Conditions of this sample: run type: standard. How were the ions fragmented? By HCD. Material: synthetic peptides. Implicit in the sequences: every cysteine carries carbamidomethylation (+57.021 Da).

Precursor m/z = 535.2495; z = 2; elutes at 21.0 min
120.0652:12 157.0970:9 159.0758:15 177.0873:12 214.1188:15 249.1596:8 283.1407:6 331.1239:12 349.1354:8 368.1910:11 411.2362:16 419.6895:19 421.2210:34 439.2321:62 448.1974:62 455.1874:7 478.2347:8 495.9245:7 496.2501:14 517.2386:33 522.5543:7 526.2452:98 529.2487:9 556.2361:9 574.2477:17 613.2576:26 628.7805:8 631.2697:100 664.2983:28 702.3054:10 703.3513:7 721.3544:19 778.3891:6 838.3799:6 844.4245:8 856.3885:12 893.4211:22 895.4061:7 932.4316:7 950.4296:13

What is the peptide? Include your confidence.
  GVGPGAGPGAGDGT - 0.99

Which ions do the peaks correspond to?
631.2697: y8+
526.2452: precursor-H2O++
439.2321: b6+
421.2210: b6-H2O+
613.2576: y8-H2O+
893.4211: b12+
721.3544: b10+
574.2477: y7+
411.2362: a6+
214.1188: b3+
159.0758: y2-H2O+
496.2501: b7+
950.4296: b13+
856.3885: y11+
120.0652: y1+
331.1239: y4-H2O+
177.0873: y2+
368.1910: b5+
702.3054: y9+
157.0970: b2+
556.2361: y7-H2O+
478.2347: b7-H2O+
349.1354: y4+
455.1874: int(PGAGDG)
895.4061: y12-H2O+
932.4316: b13-H2O+
703.3513: b10-H2O+
838.3799: y11-H2O+
283.1407: int(GPGA)
778.3891: b11+

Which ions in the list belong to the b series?
b2, b3, b5, b6, b7, b10, b11, b12 and b13.

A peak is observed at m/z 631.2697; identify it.
m/z 631.2697: y8+, the last 8 residues (GPGAGDGT), charge 1+.

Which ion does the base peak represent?
m/z 631.2697 is due to y8+, that is, the last 8 residues (GPGAGDGT), charge 1+.